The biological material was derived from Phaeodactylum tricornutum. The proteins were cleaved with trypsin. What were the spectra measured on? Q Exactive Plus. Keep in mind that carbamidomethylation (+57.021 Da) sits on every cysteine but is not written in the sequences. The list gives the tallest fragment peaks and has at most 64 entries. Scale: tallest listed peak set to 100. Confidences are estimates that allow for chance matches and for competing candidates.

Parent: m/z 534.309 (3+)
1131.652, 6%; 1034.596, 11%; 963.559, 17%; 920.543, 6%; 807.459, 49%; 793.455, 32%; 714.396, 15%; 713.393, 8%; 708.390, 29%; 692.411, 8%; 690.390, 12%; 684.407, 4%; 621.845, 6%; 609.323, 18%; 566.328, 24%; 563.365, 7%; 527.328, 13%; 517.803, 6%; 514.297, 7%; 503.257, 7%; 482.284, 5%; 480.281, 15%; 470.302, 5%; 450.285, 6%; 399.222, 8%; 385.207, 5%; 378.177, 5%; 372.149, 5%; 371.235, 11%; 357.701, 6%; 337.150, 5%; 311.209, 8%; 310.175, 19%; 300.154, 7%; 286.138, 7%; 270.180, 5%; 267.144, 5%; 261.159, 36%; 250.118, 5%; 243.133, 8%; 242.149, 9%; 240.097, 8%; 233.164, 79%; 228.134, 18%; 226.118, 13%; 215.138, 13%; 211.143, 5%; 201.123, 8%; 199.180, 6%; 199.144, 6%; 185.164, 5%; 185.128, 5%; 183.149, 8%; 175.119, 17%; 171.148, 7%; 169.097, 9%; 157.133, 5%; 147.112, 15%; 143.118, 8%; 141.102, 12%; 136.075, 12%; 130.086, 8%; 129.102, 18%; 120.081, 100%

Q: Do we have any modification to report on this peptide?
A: None to report.

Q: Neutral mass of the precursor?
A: 1599.905 Da [(m/z − 1.00728) × 3].

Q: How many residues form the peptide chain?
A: 15 residues.

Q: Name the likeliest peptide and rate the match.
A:
1) GGILEPAGITEIKFR (0.99)

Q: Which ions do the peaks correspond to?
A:
- immonium F, 120.08
- y1, 175.12
- int(PAG), 226.12
- b3, 228.13
- int(AGI), 242.15
- y3, 450.29
- y8++, 482.28
- y9++, 517.80
- y4, 563.37
- y10++, 566.33
- y11-H2O++, 621.85
- y5, 692.41
- y6, 793.46
- y8, 963.56
- y9, 1034.60
- y10, 1131.65

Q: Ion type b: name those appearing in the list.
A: b3.

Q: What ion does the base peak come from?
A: The ion observed at m/z 120.081 is immonium F. It represents the immonium ion of phenylalanine.

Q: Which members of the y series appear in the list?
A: y1, y3, y4, y5, y6, y8, y9 and y10.

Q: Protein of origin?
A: Acetyl-coa carboxylase (ACC1, B7G7S4), residues 1906 to 1920.